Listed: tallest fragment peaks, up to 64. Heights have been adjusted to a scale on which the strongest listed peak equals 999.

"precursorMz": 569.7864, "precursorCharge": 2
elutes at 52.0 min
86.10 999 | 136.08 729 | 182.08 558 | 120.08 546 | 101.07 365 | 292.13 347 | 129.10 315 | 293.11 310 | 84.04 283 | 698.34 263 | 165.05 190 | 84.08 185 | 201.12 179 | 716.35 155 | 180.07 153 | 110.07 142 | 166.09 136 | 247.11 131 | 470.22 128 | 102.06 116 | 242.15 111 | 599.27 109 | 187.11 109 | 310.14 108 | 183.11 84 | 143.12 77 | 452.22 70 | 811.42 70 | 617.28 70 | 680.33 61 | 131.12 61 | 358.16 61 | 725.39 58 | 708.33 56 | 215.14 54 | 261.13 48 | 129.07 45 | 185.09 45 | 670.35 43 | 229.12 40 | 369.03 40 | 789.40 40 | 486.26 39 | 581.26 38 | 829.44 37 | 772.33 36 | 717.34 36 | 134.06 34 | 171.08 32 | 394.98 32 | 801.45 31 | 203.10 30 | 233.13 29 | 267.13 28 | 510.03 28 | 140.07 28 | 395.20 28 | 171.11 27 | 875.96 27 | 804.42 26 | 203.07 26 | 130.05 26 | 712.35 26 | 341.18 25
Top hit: ETKEEVLQY - 99%
Error: +2.5 ppm | Intensity explained: 64% | Cleavages seen: 4 of 8 | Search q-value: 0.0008 | Source protein: Amyloid beta precursor like protein 2 (APLP2, Q06481) | Observed mass: 1137.558 Da | Residues whose order the peaks leave open: E1-E5
Interpreted peaks: 86.10 [imm L/I]; 136.08 [imm Y]; 182.08 [y1]; 101.07 [imm Q]; 292.13 [y2-H2O]; 293.11 [y2-NH3]; 84.04 [imm E-H2O]; 698.34 [b6-H2O]; 84.08 [imm K-NH3]; 201.12 [int EV-CO]; 716.35 [b6]; 470.22 [b4-H2O]; 102.06 [a1]; 242.15 [int LQ]; 599.27 [b5-H2O]; 310.14 [y2]; 811.42 [b7-H2O]; 617.28 [b5]; 358.16 [int EEV]; 229.12 [int EV]; 486.26 [int KEEV]; 829.44 [b7]; 203.10 [a2]; 341.18 [b3-H2O]

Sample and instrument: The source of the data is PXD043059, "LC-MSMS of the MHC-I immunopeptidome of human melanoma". Sample from Homo sapiens. The sample: extract: MHC class I immunoprecipitated peptides. Measurement was carried out with no protease digestion. The mass spectrometer was orbitrap.